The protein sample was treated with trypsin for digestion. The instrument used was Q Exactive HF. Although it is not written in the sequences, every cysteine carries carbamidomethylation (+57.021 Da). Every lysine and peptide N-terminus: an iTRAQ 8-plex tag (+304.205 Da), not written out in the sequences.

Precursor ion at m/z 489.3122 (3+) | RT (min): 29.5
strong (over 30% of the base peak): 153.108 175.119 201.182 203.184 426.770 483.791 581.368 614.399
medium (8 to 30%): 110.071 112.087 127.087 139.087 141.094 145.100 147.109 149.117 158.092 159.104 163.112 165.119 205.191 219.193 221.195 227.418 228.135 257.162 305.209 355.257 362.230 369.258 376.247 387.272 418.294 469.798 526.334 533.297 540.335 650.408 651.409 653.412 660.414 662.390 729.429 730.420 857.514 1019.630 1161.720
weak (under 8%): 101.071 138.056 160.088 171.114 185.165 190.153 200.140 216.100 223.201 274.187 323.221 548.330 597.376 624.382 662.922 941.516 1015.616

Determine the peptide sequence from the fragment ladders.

Neutral precursor mass: 1464.915 Da, from m/z 489.3122 at charge 3+.

Reading from the C-terminal end, the y series starts at water plus a proton (19.018):
y1 175.119: +156.101 = R
y2 274.187: +99.068 = V
y3 387.272: +113.085 = L/I
y5 614.399: +227.127 = tentatively A + R, or L/I + N, or Q + V, order unknown
y6 729.429: +115.030 = D
From the last y ion up to MH+: 736.49 = K(+304.21) with the terminal +304.21

From these steps alone: KD{227.127}LVR. Each L may be isoleucine.

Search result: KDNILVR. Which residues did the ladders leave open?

NI accounts for the 227.127 gap (calc. 227.127).
Whole peptide: calculated 1464.924 Da, measured 1464.915.

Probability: 0.99
Annotated peaks: 112.087 is imm(R-NH3); 158.092 is y1-NH3; 175.119 is y1; 257.162 is y2-NH3; 274.187 is y2; 369.258 is b1++; 387.272 is y3; 426.770 is b2++; 483.791 is b3++; 540.335 is b4++; 597.376 is y5-NH3; 614.399 is y5; 729.429 is y6